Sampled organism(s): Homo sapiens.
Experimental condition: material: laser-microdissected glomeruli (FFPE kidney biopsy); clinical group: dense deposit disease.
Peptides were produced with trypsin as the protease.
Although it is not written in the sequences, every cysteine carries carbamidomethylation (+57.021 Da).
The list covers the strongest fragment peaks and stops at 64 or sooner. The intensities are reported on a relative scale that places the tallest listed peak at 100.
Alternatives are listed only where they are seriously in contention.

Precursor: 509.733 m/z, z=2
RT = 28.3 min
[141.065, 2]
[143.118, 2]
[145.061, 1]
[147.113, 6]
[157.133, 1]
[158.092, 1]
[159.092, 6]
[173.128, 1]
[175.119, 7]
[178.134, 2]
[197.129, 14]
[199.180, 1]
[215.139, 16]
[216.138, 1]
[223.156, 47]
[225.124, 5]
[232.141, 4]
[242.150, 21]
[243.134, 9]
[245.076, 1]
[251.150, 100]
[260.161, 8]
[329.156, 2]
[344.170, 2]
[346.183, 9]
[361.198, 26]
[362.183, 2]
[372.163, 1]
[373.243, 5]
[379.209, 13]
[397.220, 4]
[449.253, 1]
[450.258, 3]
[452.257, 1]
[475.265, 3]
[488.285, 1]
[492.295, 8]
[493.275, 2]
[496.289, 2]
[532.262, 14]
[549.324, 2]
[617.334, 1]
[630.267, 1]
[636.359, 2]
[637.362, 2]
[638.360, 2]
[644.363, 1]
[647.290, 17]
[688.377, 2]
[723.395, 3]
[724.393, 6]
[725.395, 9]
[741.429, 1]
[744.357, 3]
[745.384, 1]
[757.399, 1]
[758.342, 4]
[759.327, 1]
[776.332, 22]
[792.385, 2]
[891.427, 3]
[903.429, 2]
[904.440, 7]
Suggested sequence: ELEDWNGR 0.99
Molecular formula: C43H63N13O16 | Matched intensity: 25% | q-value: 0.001 | Protein match: Fibrinogen gamma chain (FGG, P02679) | Location: 275-282 | Termini: one end was not made by the enzyme | Order not fixed by the main ion series: E1-L2
Marked peaks: 158.092 y1-NH3, 159.092 immonium W, 175.119 y1, 215.139 a2, 225.124 b2-H2O, 232.141 y2, 243.134 b2, 329.156 y3-NH3, 346.183 y3, 532.262 y4, 630.267 y5-NH3, 647.290 y5, 776.332 y6